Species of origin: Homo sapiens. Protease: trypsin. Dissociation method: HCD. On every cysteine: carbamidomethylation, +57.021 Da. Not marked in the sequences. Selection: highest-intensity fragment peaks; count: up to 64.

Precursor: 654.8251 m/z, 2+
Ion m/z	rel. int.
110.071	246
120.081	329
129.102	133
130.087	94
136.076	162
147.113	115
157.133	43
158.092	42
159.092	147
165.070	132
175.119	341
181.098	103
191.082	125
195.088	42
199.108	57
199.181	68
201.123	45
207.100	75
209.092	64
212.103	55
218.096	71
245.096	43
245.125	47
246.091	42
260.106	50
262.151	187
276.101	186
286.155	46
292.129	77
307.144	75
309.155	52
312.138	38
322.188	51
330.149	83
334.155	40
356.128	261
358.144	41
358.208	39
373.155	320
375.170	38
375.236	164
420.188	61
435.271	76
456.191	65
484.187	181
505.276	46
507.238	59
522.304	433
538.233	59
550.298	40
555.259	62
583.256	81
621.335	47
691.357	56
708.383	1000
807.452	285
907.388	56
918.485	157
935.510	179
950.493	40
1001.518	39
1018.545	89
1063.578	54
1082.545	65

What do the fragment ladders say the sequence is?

With m/z 654.8251 and charge 2+, the precursor has a neutral mass of 1307.636 Da.

y ladder from the C-terminus, baseline water + proton = 19.018:
y1 175.119: +156.101 = R
y2 262.151: +87.032 = S
y3 375.236: +113.085 = L/I
y4 522.304: +147.068 = F
y5 708.383: +186.079 = W
y6 807.452: +99.069 = V
y7 935.510: +128.058 = Q
y8 1082.545: +147.035 = M(+15.99)
Gap from the last y ion to MH+: 226.10 = a gap that could be E + P

These steps get as far as (226.10 Da)M[Oxidation]QVWFLSR, leaving the gaps open. Read L as L or I.

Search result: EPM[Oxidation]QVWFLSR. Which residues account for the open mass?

226.10 Da is EP, whose residues add up to 226.095.
Calculated mass 1307.633 Da; observed 1307.636 Da.

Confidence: 99%
Explained peaks:
120.08  immonium F
158.09  y1-NH3
159.09  immonium W
175.12  y1
199.11  a2
201.12  int LS
209.09  b2-H2O
245.10  int PM[Oxidation]
245.13  y2-NH3
262.15  y2
276.10  int M[Oxidation]Q
286.16  int VW
334.16  int WF
356.13  b3-H2O
358.21  y3-NH3
373.16  int PM[Oxidation]Q
375.17  int M[Oxidation]QV
375.24  y3
484.19  b4-H2O
505.28  y4-NH3
522.30  y4
583.26  b5-H2O
691.36  y5-NH3
708.38  y5
807.45  y6
918.49  y7-NH3
935.51  y7
1018.55  y8-CH4SO
1082.55  y8